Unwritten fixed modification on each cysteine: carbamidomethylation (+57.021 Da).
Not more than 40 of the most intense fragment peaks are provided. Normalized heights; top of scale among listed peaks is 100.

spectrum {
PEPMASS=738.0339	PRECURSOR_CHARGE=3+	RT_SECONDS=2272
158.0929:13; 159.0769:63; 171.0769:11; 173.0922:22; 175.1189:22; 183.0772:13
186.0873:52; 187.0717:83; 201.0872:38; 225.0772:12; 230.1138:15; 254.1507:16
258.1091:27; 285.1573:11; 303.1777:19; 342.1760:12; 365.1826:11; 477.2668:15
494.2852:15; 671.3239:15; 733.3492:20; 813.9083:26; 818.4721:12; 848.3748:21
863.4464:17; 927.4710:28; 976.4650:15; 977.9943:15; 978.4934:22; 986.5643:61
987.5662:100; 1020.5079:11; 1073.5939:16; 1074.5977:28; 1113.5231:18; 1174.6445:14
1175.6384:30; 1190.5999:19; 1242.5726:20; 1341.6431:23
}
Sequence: DAATGAVTAIVEHKDATEEQR - 0.99
Elemental formula: C91H150N28O36 | Calculated mass: 2211.0768 Da | Bonds covered: 13 of 20 | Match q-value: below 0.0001
Fragment annotation: y1-NH3 at 158.0929 | a2 at 159.0769 | internal AT at 173.0922 | y1 at 175.1189 | b2 at 187.0717 | a3 at 230.1138 | b3 at 258.1091 | y2 at 303.1777 | y11(2+) at 671.3239 | y6 at 733.3492 | y14(2+) at 813.9083 | y7 at 848.3748 | y15(2+) at 863.4464 | y17(2+) at 927.4710 | y8 at 976.4650 | y18(2+) at 977.9943 | y18(2+) 13C at 978.4934 | y9 at 1113.5231 | y10 at 1242.5726 | y11 at 1341.6431

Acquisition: The biological material was derived from Streptomyces peucetius subsp. caesius. The protease here was trypsin. Run on Q Exactive HF, fragmented with HCD.